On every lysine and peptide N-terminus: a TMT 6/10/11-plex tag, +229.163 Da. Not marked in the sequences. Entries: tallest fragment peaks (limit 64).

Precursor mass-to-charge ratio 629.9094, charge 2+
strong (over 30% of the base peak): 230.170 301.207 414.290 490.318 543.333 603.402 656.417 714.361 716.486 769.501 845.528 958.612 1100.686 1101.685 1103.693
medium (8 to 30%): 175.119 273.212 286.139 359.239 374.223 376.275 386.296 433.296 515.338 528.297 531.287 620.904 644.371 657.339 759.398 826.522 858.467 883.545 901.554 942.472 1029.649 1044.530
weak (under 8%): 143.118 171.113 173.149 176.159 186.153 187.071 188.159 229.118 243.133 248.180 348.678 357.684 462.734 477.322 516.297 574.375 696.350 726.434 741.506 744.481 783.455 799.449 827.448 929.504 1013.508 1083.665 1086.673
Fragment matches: 143.118 (LG-CO internal), 171.113 (LG internal), 230.170 (cleaved tag), 243.133 (IE internal), 273.212 (a1), 301.207 (b1), 376.275 (y1), 386.296 (a2), 414.290 (b2), 433.296 (y2), 490.318 (y3), 515.338 (a3), 543.333 (b3), 603.402 (y4), 620.904 (p-H2O++), 656.417 (b4), 716.486 (y5), 741.506 (a5), 769.501 (b5), 826.522 (b6), 845.528 (y6), 883.545 (b7), 958.612 (y7)
Best candidate: AIELLGGK - confident
Molecular formula: C52[13C]8H105N11[15N]2O15
Precursor error: -1.6 ppm
Share of listed intensity explained: 61%
Backbone bonds with an ion: 7 of 7
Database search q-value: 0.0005
Order not fixed by the main ion series: none

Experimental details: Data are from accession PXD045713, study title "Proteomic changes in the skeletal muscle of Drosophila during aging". The sample was sourced from Drosophila melanogaster. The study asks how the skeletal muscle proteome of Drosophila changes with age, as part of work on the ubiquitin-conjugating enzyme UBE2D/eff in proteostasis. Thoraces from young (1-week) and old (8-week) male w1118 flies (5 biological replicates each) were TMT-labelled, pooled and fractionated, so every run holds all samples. Recorded for this sample: run type: fraction series; strain: w1118; material: thorax (skeletal muscle), male; mixed conditions: age 1 week and 8 weeks; fraction: 4. Proteolytic enzyme: trypsin. Peptides were fragmented with HCD and the spectra were recorded on Orbitrap Fusion.